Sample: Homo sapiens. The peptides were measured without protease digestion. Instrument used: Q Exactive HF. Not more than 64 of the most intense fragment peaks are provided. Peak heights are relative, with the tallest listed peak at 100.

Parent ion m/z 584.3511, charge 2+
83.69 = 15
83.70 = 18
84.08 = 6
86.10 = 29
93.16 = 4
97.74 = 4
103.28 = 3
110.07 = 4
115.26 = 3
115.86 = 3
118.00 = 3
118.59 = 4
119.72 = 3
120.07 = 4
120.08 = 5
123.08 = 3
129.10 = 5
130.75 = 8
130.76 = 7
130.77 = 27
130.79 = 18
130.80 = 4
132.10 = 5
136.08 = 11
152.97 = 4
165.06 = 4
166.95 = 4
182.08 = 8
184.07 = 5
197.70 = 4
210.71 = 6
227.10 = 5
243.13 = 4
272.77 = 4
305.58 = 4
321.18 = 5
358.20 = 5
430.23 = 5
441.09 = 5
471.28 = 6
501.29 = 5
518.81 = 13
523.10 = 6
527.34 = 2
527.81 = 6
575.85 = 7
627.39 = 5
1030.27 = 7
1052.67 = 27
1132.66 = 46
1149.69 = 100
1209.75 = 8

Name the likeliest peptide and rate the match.
DRRLRIPEL [0.99]

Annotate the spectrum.
86.10 = imm L/I, 132.10 = y1+, 243.13 = y2-H2O+, 358.20 = y3+, 471.28 = y4+, 518.81 = b8++, 575.85 = parent-NH3++, 627.39 = y5+, 1052.67 = y8+

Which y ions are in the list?
y1, y3, y4, y5 and y8.

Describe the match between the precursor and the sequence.
-0.6 ppm, based on a calculated m/z of 584.3515.